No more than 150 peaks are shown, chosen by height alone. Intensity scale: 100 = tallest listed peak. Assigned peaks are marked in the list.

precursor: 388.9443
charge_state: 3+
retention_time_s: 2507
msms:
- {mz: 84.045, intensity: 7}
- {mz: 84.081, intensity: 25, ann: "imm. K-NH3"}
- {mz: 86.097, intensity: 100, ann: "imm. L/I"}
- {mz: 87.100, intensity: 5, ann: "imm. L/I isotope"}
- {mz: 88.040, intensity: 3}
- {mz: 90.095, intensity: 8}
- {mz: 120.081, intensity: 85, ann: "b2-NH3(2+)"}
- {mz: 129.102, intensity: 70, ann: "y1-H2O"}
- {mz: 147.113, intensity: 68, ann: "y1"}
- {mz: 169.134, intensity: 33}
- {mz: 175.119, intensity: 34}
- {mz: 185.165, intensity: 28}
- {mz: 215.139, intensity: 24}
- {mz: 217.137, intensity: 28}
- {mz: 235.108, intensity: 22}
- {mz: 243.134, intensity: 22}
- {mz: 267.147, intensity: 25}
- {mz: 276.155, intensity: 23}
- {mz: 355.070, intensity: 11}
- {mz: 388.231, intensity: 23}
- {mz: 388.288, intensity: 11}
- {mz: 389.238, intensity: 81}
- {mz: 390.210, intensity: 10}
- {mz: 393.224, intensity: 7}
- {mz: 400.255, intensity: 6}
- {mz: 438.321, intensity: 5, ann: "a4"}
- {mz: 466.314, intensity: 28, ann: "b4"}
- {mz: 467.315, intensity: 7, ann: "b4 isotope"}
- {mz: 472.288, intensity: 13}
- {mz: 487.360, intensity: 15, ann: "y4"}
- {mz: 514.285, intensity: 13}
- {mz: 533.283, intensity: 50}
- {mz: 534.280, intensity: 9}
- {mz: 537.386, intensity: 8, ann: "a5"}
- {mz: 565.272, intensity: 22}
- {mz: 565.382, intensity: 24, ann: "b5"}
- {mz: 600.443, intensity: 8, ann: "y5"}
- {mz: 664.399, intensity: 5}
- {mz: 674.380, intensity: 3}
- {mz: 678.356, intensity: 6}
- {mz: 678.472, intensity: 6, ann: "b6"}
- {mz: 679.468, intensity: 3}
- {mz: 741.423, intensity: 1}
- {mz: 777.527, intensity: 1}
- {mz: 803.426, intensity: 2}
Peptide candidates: {"VRPLVLVIKK": "high, 99%"}
Calculated mass: 1163.8118 Da
Precursor error: -0.6 ppm
Explained intensity: 46%
Bonds covered: 4 of 9
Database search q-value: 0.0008
From protein: Poly(A) RNA polymerase GLD2 (Tent2, Q91YI6)
Protein positions: 304-313
Species: Mus musculus
Residues the ladder does not order: V1-L4, V7-K9

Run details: The sample was obtained from Mus musculus. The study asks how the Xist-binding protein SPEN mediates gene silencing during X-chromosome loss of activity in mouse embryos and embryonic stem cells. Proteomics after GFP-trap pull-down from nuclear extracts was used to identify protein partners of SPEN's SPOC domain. Peptides were generated by digestion with trypsin. How were the spectra acquired? On Q Exactive HF-X, using HCD.